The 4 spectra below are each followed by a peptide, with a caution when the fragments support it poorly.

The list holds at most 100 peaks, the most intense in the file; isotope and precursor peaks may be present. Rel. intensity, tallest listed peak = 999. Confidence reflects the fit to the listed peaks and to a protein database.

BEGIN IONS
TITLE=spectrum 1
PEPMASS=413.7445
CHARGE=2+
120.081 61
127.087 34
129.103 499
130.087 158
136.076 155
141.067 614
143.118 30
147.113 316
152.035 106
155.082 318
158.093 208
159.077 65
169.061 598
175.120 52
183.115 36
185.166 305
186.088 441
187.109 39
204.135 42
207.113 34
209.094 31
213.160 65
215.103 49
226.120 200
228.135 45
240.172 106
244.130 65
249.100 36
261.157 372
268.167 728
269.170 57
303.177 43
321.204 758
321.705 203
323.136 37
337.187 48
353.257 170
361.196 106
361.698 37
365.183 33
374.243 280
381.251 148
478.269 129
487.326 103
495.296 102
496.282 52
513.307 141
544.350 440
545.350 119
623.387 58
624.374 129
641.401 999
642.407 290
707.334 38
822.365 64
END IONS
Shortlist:
1. ANPGLLNK	0.99
Organism: Arabidopsis thaliana
Peaks accounted for: 127.087 internal PG-CO, 129.103 y1-H2O, 130.087 y1-NH3, 147.113 y1, 155.082 internal PG, 158.093 a2, 169.061 b2-NH3, 186.088 b2, 228.135 internal LN, 244.130 y2-NH3, 261.157 y2, 268.167 internal PGL, 269.170 internal PGL iso1, 321.204 y6(2+), 321.705 y6(2+) iso1, 323.136 b4-NH3, 374.243 y3, 381.251 internal PGLL, 487.326 y4, 495.296 internal PGLLN, 544.350 y5, 545.350 y5 iso1, 624.374 y6-NH3, 641.401 y6, 642.407 y6 iso1

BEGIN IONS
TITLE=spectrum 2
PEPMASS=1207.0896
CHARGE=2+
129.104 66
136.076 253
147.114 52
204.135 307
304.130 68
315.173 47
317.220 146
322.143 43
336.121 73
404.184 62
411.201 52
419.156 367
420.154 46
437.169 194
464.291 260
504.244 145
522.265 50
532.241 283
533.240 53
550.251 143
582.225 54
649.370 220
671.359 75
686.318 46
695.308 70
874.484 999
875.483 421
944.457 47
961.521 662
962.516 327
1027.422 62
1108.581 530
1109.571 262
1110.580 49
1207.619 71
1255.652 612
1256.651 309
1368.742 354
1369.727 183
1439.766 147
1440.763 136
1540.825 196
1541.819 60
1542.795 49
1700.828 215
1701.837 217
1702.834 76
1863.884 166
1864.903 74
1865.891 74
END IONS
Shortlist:
1. DGYTLYC[+57.0215]TALFFSPQGQFLGK	0.99
Peaks accounted for: 129.104 y1-H2O, 136.076 imm(Y), 147.114 y1, 204.135 y2, 304.130 internal GYT-H2O, 317.220 y3, 322.143 internal GYT, 336.121 b3, 411.201 internal PQGQ, 419.156 b4-H2O, 437.169 b4, 464.291 y4, 532.241 b5-H2O, 533.240 b5-H2O iso1, 550.251 b5, 649.370 y6, 671.359 internal PQGQFL, 695.308 b6-H2O, 874.484 y8, 875.483 y8 iso1, 961.521 y9, 962.516 y9 iso1, 1027.422 b9-H2O, 1108.581 y10, 1255.652 y11, 1256.651 y11 iso1, 1368.742 y12, 1439.766 y13, 1440.763 y13 iso1, 1540.825 y14, 1541.819 y14 iso1, 1700.828 y15, 1701.837 y15 iso1, 1702.834 y15 iso2

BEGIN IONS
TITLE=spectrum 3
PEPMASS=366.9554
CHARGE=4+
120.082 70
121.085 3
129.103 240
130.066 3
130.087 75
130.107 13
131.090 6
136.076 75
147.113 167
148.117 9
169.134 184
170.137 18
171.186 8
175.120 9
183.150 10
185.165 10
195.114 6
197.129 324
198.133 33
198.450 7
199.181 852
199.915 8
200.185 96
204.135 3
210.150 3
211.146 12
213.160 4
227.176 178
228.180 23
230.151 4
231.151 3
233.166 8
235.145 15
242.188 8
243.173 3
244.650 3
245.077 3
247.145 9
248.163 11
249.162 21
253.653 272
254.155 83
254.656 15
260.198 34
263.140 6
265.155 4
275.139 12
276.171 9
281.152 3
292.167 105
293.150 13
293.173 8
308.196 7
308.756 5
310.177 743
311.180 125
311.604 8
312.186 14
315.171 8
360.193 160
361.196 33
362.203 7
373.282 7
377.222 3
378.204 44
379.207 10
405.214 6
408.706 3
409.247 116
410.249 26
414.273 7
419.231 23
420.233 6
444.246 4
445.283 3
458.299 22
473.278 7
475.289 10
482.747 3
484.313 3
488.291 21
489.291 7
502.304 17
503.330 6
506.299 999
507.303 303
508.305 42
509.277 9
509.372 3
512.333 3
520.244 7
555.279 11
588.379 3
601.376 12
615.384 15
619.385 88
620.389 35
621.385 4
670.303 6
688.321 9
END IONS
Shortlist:
1. FKEDTKVDEILK	0.60
Peaks accounted for: 120.082 imm(F), 121.085 imm(F) iso1, 129.103 y1-H2O, 130.087 y1-NH3, 130.107 y1-H2O iso1, 131.090 y1-NH3 iso1, 147.113 y1, 148.117 y1 iso1, 242.188 y2-H2O, 243.173 y2-NH3, 260.198 y2, 276.171 b2, 373.282 y3, 377.222 a3, 405.214 b3, 473.278 y8(2+), 484.313 y4-H2O, 520.244 b4

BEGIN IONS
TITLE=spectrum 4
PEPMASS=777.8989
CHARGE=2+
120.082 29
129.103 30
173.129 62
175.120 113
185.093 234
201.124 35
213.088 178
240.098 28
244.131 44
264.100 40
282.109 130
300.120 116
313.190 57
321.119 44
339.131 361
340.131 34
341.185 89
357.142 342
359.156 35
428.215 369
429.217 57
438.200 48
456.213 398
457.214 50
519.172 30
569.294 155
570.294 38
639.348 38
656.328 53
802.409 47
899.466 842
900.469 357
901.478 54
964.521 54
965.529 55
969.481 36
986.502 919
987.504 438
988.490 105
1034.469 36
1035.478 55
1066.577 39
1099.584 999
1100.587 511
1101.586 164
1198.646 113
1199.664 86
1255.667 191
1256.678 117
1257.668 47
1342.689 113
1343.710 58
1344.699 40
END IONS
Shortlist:
1. DPSGVLSPYSYTLR	0.99
Peaks accounted for: 173.129 internal LS-CO, 175.120 y1, 185.093 a2, 201.124 internal LS, 213.088 b2, 244.131 internal SGV, 282.109 b3-H2O, 300.120 b3, 339.131 b4-H2O, 340.131 b4-H2O iso1, 341.185 internal PSGV, 357.142 b4, 428.215 a5, 429.217 a5 iso1, 438.200 b5-H2O, 456.213 b5, 457.214 b5 iso1, 569.294 b6, 570.294 b6 iso1, 639.348 y5, 656.328 b7, 802.409 y6, 899.466 y7, 900.469 y7 iso1, 901.478 y7 iso2, 969.481 y8-NH3, 986.502 y8, 987.504 y8 iso1, 1099.584 y9, 1100.587 y9 iso1, 1101.586 y9 iso2, 1198.646 y10, 1255.667 y11, 1256.678 y11 iso1

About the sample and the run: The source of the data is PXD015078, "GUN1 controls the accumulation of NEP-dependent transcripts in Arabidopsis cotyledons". Organism of origin: Arabidopsis thaliana. The peptides come from proteins digested with trypsin. The data come from Q Exactive.